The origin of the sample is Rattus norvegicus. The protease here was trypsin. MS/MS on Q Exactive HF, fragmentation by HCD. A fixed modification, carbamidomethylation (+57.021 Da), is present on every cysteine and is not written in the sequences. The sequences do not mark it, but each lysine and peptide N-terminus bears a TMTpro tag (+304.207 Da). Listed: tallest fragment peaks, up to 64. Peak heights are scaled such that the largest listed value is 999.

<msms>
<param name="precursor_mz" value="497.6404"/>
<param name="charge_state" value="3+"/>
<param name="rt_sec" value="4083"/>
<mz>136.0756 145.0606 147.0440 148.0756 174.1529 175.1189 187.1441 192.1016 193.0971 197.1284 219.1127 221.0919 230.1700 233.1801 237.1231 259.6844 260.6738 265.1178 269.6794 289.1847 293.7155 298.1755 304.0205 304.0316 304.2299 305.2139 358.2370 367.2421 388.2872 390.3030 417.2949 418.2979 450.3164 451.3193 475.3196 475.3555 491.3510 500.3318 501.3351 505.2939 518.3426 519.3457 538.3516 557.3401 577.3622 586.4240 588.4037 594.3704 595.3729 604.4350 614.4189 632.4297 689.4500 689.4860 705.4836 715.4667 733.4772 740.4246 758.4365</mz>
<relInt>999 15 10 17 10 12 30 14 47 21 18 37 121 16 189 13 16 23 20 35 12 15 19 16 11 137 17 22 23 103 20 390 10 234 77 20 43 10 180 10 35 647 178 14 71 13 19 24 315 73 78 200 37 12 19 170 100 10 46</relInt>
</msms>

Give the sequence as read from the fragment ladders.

The precursor at m/z 497.6404 with charge 3+ has a neutral mass of 1489.899 Da.

Series: y; read from: C-terminus; start: water plus a proton (19.018):
y1 451.3193: +432.3015 = K(+304.21)
y2 538.3516: +87.0323 = S
y3 595.3729: +57.0213 = G
y4 758.4365: +163.0636 = Y
Subtracting the last y ion from MH+: 732.47 = an open gap

b series, read from the N-terminus, starting from a proton (1.007):
b1 418.2979: +417.2906 = L/I with the terminal +304.21
b2 519.3457: +101.0478 = T
b3 632.4297: +113.0840 = L/I
b4 733.4772: +101.0475 = T

This spectrum was matched to LTITYGSK, which has a computed mass of 1489.900 Da. These steps cannot tell L from I.

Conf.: very high, 99%
Peak labels: 451.3193 [y1]; 538.3516 [y2]; 269.6794 [y2++]; 595.3729 [y3]; 758.4365 [y4]; 418.2979 [b1]; 519.3457 [b2]; 632.4297 [b3]; 733.4772 [b4]; 260.6738 [y2-H2O++]; 577.3622 [y3-H2O]; 289.1847 [y3-H2O++]; 740.4246 [y4-H2O]; 501.3351 [b2-H2O]; 614.4189 [b3-H2O]; 715.4667 [b4-H2O]; 390.3030 [a1]; 491.3510 [a2]; 604.4350 [a3]; 705.4836 [a4]; 145.0606 [int GS]; 193.0971 [int YG-CO]; 221.0919 [int YG]; 237.1231 [int TY-CO]; 265.1178 [int TY]; 136.0756 [imm Y]; 305.2139 [intact tag]